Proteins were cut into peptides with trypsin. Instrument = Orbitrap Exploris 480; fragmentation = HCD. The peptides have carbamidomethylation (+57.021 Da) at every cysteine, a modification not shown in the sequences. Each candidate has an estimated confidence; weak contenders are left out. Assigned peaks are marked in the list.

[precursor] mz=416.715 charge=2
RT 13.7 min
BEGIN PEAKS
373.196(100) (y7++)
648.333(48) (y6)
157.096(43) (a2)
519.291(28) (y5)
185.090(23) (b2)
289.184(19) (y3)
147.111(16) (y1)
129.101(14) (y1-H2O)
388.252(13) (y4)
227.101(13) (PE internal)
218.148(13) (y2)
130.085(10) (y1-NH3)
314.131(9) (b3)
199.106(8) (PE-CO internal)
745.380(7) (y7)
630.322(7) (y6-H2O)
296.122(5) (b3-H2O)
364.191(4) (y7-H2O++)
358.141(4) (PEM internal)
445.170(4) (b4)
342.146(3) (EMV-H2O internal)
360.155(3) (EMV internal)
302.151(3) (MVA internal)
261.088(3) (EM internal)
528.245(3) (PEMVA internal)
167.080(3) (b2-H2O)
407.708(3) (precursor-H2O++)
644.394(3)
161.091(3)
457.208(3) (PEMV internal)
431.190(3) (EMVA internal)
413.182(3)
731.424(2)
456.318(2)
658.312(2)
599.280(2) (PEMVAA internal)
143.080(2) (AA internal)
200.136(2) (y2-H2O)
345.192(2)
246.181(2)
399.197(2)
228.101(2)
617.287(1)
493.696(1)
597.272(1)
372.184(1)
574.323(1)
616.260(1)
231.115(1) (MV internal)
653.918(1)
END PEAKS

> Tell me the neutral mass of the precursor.
In daltons, 831.415, from (m/z − 1.00728) × 2.

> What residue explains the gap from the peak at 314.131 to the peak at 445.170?
That is a gap of 131.039, so it matches methionine (M) (residue mass 131.040).

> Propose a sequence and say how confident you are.
- SPEMVAAK: 99%

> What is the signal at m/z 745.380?
m/z 745.380, ion y7, the last 7 residues (PEMVAAK), charge 1+.

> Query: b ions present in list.
b2, b3 and b4.

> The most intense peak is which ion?
m/z 373.196 corresponds to y7++, i.e. the last 7 residues (PEMVAAK), charge 2+.